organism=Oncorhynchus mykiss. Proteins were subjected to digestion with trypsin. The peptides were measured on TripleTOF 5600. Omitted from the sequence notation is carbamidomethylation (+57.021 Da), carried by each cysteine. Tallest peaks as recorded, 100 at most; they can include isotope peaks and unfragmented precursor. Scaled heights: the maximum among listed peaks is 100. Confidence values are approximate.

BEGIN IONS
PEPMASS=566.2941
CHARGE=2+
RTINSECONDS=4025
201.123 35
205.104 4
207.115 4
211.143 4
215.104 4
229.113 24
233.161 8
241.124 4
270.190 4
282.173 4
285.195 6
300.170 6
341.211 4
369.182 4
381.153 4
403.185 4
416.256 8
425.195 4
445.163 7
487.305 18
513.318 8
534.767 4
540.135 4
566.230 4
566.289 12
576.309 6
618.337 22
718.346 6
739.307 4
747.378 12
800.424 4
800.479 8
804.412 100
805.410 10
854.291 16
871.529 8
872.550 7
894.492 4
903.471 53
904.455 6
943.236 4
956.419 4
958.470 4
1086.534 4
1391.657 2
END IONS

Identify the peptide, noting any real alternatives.
DLVGEMAGALR
Conf.: 0.99

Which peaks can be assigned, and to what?
416.256  y4
487.305  y5
618.337  y6
747.378  y7
804.412  y8
903.471  y9
270.190  y2-H2O
201.123  a2
566.289  p^2+
805.410  y8 M+1

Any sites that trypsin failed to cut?
No missed sites.

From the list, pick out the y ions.
y4, y5, y6, y7, y8 and y9.

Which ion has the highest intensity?
Identity of m/z 804.412: y8 - the last 8 residues (GEMAGALR), charge 1+.